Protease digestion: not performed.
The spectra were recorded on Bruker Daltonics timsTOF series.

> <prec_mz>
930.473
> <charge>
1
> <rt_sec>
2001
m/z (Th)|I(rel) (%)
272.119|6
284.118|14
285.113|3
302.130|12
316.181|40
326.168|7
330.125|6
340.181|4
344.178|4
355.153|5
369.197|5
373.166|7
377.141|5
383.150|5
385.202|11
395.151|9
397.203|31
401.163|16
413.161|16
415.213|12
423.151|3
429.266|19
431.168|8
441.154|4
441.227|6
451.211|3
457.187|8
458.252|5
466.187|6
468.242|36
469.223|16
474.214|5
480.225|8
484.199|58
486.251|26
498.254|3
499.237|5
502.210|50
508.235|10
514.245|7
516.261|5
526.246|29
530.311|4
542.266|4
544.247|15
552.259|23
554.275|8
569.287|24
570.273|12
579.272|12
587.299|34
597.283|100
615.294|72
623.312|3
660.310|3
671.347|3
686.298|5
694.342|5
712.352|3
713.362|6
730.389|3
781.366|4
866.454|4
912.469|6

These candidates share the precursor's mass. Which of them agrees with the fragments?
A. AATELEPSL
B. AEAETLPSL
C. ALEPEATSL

B
b and y ions matched in the spectrum: 5 for A, 9 for B and 1 for C.

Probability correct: 0.95
Competing matches: SSPETLPSL 0.05
Fragment matches for the leading candidate:
316.181,y3
429.266,y4
530.311,y5
730.389,y7
272.119,b3
401.163,b4
502.210,b5
615.294,b6
712.352,b7
383.150,b4-18
484.199,b5-18
597.283,b6-18
694.342,b7-18
781.366,b8-18
373.166,a4
474.214,a5
587.299,a6
912.469,p-18
284.118,internal AET-18
302.130,internal AET
326.168,internal ETL-18
330.125,internal EAE
344.178,internal ETL
415.213,internal AETL
431.168,internal EAET
441.227,internal ETLP